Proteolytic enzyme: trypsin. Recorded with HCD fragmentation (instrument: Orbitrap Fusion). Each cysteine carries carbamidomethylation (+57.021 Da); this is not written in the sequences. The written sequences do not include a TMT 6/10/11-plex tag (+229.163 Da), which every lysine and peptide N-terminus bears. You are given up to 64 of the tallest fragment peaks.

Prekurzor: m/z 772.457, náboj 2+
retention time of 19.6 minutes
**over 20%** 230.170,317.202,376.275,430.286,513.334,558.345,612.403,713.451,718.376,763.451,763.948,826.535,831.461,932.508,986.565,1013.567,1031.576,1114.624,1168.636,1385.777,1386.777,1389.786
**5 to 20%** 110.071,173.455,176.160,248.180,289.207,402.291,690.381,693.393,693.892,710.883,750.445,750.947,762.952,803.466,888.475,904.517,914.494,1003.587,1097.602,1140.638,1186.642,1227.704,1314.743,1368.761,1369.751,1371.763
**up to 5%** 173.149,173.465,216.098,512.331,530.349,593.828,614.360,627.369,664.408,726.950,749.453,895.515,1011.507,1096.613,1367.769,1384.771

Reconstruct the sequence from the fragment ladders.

Precursor: m/z 772.457; charge: 2+; neutral mass: 1542.899 Da.

Stepping through the y ions from the C-terminus, beginning from water plus a proton (19.018):
y1 376.275: +357.257 = K(+229.16)
y2 513.334: +137.059 = H
y3 612.403: +99.069 = V
y4 713.451: +101.048 = T
y5 826.535: +113.084 = L/I
y6 986.565: +160.030 = C(+57.02)
y7 1114.624: +128.059 = Q
y8 1227.704: +113.080 = L/I
Subtract the last y ion from the whole peptide (MH+): 316.20 = S with the terminal +229.16

b series read N-terminus first; origin at a proton (1.007):
b1 317.202: +316.195 = S with the terminal +229.16
b2 430.286: +113.084 = L/I
b3 558.345: +128.059 = Q
b4 718.376: +160.031 = C(+57.02)
b5 831.461: +113.085 = L/I
b6 932.508: +101.047 = T
b7 1031.576: +99.068 = V
b8 1168.636: +137.060 = H
Subtracting water and the last b ion from MH+: 357.26 = K(+229.16)

Result: SIQCLTVHK, 1542.896 Da (calculated). The mass differences alone cannot distinguish L from I.

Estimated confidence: 99%
Assigned peaks: [(110.071, "immonium H"), (230.170, "whole tag"), (289.207, "a1"), (317.202, "b1"), (376.275, "y1"), (402.291, "a2"), (430.286, "b2"), (513.334, "y2"), (530.349, "a3"), (558.345, "b3"), (612.403, "y3"), (614.360, "y8(2+)"), (690.381, "a4"), (713.451, "y4"), (718.376, "b4"), (763.451, "parent-18(2+)"), (763.948, "parent-17(2+)"), (803.466, "a5"), (826.535, "y5"), (831.461, "b5"), (904.517, "a6"), (914.494, "b6-18"), (932.508, "b6"), (986.565, "y6"), (1003.587, "a7"), (1013.567, "b7-18"), (1031.576, "b7"), (1096.613, "y7-18"), (1097.602, "y7-17"), (1114.624, "y7"), (1140.638, "a8"), (1168.636, "b8"), (1227.704, "y8")]